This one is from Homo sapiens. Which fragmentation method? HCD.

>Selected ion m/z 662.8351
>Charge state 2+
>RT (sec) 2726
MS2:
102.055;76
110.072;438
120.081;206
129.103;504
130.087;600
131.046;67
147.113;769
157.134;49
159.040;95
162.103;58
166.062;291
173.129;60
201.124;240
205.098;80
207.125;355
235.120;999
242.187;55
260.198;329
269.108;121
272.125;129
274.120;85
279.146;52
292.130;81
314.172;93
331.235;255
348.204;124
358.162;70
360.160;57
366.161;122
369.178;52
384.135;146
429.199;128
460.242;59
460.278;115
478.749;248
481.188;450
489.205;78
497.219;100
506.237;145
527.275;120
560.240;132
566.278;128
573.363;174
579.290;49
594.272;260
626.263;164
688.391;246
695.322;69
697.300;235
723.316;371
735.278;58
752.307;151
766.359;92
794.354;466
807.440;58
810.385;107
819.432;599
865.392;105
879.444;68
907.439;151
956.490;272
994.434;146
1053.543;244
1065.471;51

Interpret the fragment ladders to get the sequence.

Precursor at m/z 662.8351 and 2+, hence neutral mass 1323.656 Da.

Series: y; read from: C-terminus; start: water plus a proton (19.018):
y1 147.113: +128.095 = K
y2 260.198: +113.085 = L/I
y3 331.235: +71.037 = A
y4 460.278: +129.043 = E
y5 573.363: +113.085 = L/I
y6 688.391: +115.028 = D
y7 819.432: +131.041 = M
y8 956.490: +137.058 = H
y9 1053.543: +97.053 = P
From the final y ion to the full peptide (MH+): 271.12 = a gap that fits D + R (order open)

The b-ion series, read from the N-terminus, with a start of 1.007 (one proton):
b1 159.040: +158.033 = D with the terminal +43.01
b2 272.125: +113.085 = L/I
b3 369.178: +97.053 = P
b4 506.237: +137.059 = H
b6 752.307: +246.070 = a gap that fits D + M (order open)
b7 865.392: +113.085 = L/I
b8 994.434: +129.042 = E
b9 1065.471: +71.037 = A
Last b ion to MH+ minus water: 241.18 = a gap that fits K + L/I (order open)

Matched to [+43.0058]-DIPHMDIEALK, 1323.649 Da calc. The mass differences alone cannot distinguish L from I.

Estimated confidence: 0.99
Fragment ions: {"imm. E": 102.055, "imm. H": 110.072, "y1-H2O": 129.103, "y1-NH3": 130.087, "a1": 131.046, "y1": 147.113, "b1": 159.040, "int PH-CO": 207.125, "int PH": 235.120, "y2-H2O": 242.187, "y2": 260.198, "int HM": 269.108, "b2": 272.125, "int IEA": 314.172, "y3": 331.235, "int IPH": 348.204, "int DIE": 358.162, "int MDI": 360.160, "int PHM": 366.161, "b3": 369.178, "int HMD": 384.135, "int DIEA": 429.199, "y4": 460.278, "y8++": 478.749, "int PHMD": 481.188, "int MDIE": 489.205, "int HMDI": 497.219, "b4": 506.237, "y9++": 527.275, "y5": 573.363, "int PHMDI": 594.272, "y6": 688.391, "int PHMDIE": 723.316, "b6": 752.307, "y7": 819.432, "b7": 865.392, "y8": 956.490, "b8": 994.434, "y9": 1053.543, "b9": 1065.471}